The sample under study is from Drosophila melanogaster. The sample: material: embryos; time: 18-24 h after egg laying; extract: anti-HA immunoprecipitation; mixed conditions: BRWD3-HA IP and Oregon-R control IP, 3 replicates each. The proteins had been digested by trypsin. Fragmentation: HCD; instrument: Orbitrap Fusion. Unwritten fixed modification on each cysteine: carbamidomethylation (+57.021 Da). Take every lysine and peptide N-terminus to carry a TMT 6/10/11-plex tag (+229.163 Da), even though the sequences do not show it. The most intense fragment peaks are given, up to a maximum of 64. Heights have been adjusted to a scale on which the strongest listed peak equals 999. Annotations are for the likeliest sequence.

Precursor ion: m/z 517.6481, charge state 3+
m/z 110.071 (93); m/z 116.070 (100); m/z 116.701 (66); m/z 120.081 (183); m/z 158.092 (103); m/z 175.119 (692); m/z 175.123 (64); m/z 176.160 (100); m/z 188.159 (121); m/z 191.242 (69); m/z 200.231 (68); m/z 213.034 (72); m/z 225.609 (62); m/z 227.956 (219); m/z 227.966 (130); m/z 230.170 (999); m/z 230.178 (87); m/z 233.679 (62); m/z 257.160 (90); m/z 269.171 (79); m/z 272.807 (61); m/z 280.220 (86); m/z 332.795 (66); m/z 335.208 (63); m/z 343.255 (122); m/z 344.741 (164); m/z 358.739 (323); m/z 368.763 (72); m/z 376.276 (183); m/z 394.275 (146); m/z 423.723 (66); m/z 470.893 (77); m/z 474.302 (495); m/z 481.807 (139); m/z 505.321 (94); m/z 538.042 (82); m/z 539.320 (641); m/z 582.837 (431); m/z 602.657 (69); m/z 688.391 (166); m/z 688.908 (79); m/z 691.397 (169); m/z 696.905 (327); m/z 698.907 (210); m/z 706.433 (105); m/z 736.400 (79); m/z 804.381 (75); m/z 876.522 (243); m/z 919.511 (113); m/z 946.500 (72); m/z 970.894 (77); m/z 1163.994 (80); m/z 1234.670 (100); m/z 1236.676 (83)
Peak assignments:
* 175.12 = y1
* 474.30 = y4
* 736.40 = y6
* 358.74 = b2^2
* 481.81 = b4^2
* 539.32 = b5^2
* 582.84 = b6^2
* 688.91 = b8^2
* 158.09 = y1-17
* 257.16 = y2-17
* 946.50 = y8-18
* 120.08 = immonium F
* 230.17 = cleaved tag
Shortlist:
1) KEVFDSIVR 99%
PTMs: only the fixed ones
Precursor error: -0.6 ppm
Explained intensity: 49%
Cleavages seen: 6 of 8
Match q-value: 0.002
Protein: Calcium-transporting ATPase sarcoplasmic/endoplasmic reticulum type (SERCA, P22700)
Residues the ladder does not order: K1-E2, I7-V8